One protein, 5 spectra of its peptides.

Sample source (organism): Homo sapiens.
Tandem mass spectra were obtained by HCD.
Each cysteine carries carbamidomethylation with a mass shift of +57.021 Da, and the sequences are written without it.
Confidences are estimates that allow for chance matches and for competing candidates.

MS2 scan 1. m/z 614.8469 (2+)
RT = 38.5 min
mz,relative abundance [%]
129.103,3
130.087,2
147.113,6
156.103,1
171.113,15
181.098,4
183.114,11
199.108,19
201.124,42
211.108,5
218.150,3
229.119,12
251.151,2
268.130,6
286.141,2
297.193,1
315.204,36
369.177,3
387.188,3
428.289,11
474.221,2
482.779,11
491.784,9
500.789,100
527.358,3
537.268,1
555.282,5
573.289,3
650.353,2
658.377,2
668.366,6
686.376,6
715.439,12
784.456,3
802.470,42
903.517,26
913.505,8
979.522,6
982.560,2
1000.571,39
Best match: EVPTSTSVLPAK (confidence 99%)
Explained peaks: 129.103 [y1-H2O], 130.087 [y1-NH3], 147.113 [y1], 171.113 [int. PT-CO], 181.098 [int. PT-H2O], 199.108 [int. PT], 201.124 [a2], 211.108 [b2-H2O], 218.150 [y2], 229.119 [b2], 268.130 [int. PTS-H2O], 286.141 [int. PTS], 297.193 [y3-H2O], 315.204 [y3], 387.188 [int. PTST], 428.289 [y4], 474.221 [int. PTSTS], 491.784 [y10-H2O(2+)], 500.789 [y10(2+)], 527.358 [y5], 573.289 [int. PTSTSV], 715.439 [y7], 784.456 [y8-H2O], 802.470 [y8], 903.517 [y9], 982.560 [y10-H2O], 1000.571 [y10]

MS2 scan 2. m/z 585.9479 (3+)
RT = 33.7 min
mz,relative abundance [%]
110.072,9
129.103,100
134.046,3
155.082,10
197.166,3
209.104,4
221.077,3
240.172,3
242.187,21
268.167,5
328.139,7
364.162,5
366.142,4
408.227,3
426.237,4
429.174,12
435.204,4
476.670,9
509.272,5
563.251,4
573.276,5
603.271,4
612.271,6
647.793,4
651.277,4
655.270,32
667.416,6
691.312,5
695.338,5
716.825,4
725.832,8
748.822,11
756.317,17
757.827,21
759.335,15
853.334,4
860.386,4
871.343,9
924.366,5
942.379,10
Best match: IKPGISAM[Oxidation]ADTPEHASD (confidence 99%)
Explained peaks: 110.072 [H immonium], 134.046 [y1], 155.082 [int. PG], 209.104 [int. HA], 221.077 [y2], 242.187 [b2], 268.167 [int. PGI], 328.139 [y6(2+)], 364.162 [int. PEH], 426.237 [int. PGISA], 429.174 [y4], 573.276 [int. PGISAM[Oxidation]], 655.270 [y6], 667.416 [b7], 725.832 [y15-CH4SO(2+)], 748.822 [y15-H2O(2+)], 756.317 [y7], 757.827 [y15(2+)], 853.334 [y8-H2O], 871.343 [y8], 924.366 [y9-H2O], 942.379 [y9]

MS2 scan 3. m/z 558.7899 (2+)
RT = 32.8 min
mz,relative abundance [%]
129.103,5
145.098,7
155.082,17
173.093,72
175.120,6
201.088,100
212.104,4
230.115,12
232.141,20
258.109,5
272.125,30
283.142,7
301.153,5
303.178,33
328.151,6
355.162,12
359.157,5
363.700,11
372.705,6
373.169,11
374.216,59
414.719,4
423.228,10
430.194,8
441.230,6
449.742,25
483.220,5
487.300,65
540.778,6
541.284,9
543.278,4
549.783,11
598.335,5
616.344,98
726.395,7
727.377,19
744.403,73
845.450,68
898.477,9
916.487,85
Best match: AEATQELAAGR (confidence 99%)
Explained peaks: 173.093 [a2], 175.120 [y1], 201.088 [b2], 212.104 [int. TQ-H2O], 230.115 [int. TQ], 232.141 [y2], 258.109 [int. QE], 272.125 [b3], 283.142 [int. ATQ-H2O], 301.153 [int. ATQ], 303.178 [y3], 355.162 [b4-H2O], 359.157 [int. TQE], 363.700 [y7-H2O(2+)], 372.705 [y7(2+)], 373.169 [b4], 374.216 [y4], 414.719 [y8-NH3(2+)], 423.228 [y8(2+)], 430.194 [int. EATQ], 449.742 [y9-H2O(2+)], 483.220 [b5-H2O], 487.300 [y5], 549.783 [parent-H2O(2+)], 598.335 [y6-H2O], 616.344 [y6], 726.395 [y7-H2O], 727.377 [y7-NH3], 744.403 [y7], 845.450 [y8], 898.477 [y9-H2O], 916.487 [y9]

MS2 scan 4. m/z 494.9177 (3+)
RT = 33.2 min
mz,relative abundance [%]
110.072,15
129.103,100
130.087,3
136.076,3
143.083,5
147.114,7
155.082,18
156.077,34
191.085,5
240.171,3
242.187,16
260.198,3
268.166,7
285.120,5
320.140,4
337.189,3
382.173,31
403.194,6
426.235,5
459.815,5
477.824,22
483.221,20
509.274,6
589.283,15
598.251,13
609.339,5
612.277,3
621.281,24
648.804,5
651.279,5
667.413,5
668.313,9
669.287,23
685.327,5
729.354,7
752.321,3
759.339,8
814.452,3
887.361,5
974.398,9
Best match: IKPGISAM[Oxidation]ADTPEH (confidence 99%)
Explained peaks: 110.072 [H immonium], 155.082 [int. PG], 156.077 [y1], 242.187 [b2], 268.166 [int. PGI], 285.120 [y2], 382.173 [y3], 426.235 [int. PGISA], 483.221 [y4], 589.283 [y12-CH4SO(2+)], 598.251 [y5], 612.277 [y12-H2O(2+)], 621.281 [y12(2+)], 651.279 [y6-H2O], 667.413 [b7], 669.287 [y6], 685.327 [y13(2+)], 752.321 [y7-CH4SO], 814.452 [b8], 887.361 [y8], 974.398 [y9]

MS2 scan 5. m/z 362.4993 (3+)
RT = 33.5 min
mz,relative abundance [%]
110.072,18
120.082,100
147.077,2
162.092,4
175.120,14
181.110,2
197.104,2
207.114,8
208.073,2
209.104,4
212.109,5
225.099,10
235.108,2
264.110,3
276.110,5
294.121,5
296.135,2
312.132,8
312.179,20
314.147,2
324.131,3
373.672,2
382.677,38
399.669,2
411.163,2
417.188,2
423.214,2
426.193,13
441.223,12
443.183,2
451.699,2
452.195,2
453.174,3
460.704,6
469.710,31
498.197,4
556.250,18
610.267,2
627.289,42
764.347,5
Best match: FSSHADEHR (confidence 99%)
Explained peaks: 110.072 [H immonium], 120.082 [F immonium], 175.120 [y1], 181.110 [int. HA-CO], 197.104 [int. SH-CO], 207.114 [a2], 209.104 [int. HA], 212.109 [y3-H2O(2+)], 225.099 [int. SH], 235.108 [b2], 294.121 [int. SSH-H2O], 296.135 [int. SHA], 312.132 [int. SSH], 312.179 [y2], 314.147 [y5(2+)], 324.131 [int. HAD], 373.672 [y6-H2O(2+)], 382.677 [y6(2+)], 411.163 [int. SHAD], 417.188 [y7-H2O(2+)], 423.214 [y3-H2O], 426.193 [y7(2+)], 441.223 [y3], 453.174 [int. HADE], 460.704 [y8-H2O(2+)], 469.710 [y8(2+)], 556.250 [y4], 610.267 [y5-NH3], 627.289 [y5], 764.347 [y6]

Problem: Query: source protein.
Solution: Ectonucleoside triphosphate diphosphohydrolase 7 (ENTPD7, Q9NQZ7).

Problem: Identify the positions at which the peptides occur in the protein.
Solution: IKPGISAMADTPEH (130-143), IKPGISAMADTPEHASD (130-146), AEATQELAAGR (240-250), EVPTSTSVLPAK (269-280), FSSHADEHR (464-472).

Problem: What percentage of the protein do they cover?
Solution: 8%, that is 49 of 604 residues.